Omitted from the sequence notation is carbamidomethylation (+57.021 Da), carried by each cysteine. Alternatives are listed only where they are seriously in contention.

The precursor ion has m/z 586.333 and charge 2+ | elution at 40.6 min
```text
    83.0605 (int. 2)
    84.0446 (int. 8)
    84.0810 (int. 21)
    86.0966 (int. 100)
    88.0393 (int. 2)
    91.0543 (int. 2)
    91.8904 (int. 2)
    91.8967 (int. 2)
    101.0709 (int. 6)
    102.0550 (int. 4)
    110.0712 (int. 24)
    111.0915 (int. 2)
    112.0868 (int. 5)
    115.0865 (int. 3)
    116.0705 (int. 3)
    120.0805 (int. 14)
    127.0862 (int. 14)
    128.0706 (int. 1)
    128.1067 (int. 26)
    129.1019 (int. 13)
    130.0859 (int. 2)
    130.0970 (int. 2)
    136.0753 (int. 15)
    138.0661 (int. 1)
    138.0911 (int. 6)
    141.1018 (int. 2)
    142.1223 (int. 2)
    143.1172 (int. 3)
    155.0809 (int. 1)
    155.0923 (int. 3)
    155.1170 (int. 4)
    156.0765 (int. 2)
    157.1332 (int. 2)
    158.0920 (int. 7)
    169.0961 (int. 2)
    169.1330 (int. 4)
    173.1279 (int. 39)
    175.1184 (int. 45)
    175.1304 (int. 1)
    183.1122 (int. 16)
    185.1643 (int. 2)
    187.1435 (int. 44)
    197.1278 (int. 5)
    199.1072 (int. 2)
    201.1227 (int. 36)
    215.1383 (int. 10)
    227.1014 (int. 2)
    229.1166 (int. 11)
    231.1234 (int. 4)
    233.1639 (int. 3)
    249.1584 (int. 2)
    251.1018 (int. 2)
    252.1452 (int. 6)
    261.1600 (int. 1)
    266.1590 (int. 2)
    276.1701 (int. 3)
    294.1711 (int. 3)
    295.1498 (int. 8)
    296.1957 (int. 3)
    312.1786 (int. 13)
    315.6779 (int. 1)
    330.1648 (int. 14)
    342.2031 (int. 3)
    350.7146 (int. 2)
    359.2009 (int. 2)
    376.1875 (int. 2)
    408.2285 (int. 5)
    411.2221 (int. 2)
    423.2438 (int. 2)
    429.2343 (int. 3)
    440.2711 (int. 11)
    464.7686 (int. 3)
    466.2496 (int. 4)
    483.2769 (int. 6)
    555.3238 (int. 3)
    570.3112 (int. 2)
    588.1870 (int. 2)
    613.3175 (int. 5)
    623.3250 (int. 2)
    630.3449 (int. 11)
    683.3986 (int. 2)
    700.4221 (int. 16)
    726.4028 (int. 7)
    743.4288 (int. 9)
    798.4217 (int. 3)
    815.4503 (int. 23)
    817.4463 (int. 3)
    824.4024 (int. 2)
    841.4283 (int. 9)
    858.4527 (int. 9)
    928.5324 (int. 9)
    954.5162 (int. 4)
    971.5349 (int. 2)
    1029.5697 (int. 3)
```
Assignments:
86.10 → immonium L/I
175.12 → y1
187.14 → TI-CO internal
173.13 → a2
201.12 → b2
110.07 → immonium H
183.11 → b2-H2O
120.08 → immonium F
330.16 → TID internal
312.18 → y2
229.12 → ID internal
630.34 → y4
215.14 → TI internal
858.45 → y6
841.43 → y6-NH3
743.43 → y5
295.15 → y2-NH3
726.40 → y5-NH3
158.09 → y1-NH3
483.28 → y3
112.09 → immonium R-NH3
613.32 → y4-NH3
197.13 → TI-H2O internal
466.25 → y3-NH3
954.52 → y7-NH3
233.16 → LF-CO internal
296.20 → b3-H2O
429.23 → b4
342.20 → IDL internal
376.19 → DLF internal
971.53 → y7
411.22 → b4-H2O
88.04 → immonium D
315.68 → y4^2
261.16 → LF internal
Peptide: VTIDLFK[Carbamyl]HR (0.90)
Matched intensity: 63%; Bonds covered: 7 of 8; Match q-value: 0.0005; Measured neutral mass: 1170.651 Da

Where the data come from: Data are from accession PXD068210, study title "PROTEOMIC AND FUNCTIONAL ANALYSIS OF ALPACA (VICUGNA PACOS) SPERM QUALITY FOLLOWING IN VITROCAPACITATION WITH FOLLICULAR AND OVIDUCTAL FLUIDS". The sample is from Vicugna pacos. Conditions of this sample: material: follicular fluid; time: preovulatory (7-9 mm follicles). Digestion of the proteins employed trypsin. MS2 spectra: HCD, acquired on Q Exactive.